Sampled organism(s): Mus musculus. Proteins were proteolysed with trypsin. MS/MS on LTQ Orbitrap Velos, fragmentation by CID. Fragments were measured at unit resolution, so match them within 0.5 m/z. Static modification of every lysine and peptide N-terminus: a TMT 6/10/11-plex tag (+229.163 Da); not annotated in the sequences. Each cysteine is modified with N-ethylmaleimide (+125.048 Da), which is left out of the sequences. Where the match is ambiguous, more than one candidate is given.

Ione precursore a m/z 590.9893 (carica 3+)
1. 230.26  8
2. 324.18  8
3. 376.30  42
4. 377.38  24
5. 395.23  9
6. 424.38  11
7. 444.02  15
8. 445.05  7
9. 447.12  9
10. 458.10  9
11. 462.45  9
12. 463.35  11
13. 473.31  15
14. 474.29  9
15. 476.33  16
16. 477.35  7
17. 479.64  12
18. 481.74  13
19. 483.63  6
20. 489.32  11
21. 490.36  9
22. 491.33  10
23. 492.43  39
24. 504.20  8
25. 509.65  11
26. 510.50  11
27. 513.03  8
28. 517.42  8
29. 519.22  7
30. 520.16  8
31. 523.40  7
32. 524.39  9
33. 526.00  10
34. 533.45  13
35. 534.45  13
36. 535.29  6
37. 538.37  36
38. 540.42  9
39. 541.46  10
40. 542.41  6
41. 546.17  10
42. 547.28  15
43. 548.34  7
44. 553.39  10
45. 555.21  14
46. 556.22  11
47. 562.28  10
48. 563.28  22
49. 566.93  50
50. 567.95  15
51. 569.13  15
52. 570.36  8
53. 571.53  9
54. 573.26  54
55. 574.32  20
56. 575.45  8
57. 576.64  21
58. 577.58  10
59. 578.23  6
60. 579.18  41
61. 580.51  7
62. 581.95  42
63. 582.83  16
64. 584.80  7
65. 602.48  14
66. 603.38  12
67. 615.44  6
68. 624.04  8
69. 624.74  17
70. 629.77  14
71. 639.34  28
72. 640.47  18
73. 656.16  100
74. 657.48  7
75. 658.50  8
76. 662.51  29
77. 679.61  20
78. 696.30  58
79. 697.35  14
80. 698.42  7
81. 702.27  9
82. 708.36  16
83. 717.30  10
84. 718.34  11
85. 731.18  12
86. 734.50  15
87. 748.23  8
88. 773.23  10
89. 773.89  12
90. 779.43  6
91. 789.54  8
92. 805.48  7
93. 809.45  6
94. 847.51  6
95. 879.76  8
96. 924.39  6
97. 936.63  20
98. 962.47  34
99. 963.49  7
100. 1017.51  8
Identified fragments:
| m/z | ion |
|---|---|
| 492.43 | y4 |
| 639.34 | y5 +F |
| 696.30 | y6 +G |
| 809.45 | y7 +I |
| 924.39 | y8 +D |
| 519.22 | y9 2+ +L |
| 571.53 | b3 +IVE |
| 734.50 | b4 +Y |
| 847.51 | b5 +L |
| 962.47 | b6 +D |
| 481.74 | b6 2+ |
| 538.37 | b7 2+ +I |
| 566.93 | b8 2+ +G |
| 553.39 | b3-H2O |
| 424.38 | b2-H2O or b5 2+ |
| 697.35 | y6 isotope |
| 963.49 | b6 isotope |
First choice: IVEYLDIGFDTTR
Posterior probability: 0.99
Other candidates: n/a
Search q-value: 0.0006 | Protein: Collagen alpha-3(VI) chain (Col6a3, E9PWQ3) | Residues: 1255-1267 | Taxon: Mus musculus | Precursor neutral mass: 1769.946 Da | Residues the ladder does not order: I1-E3, D10-R13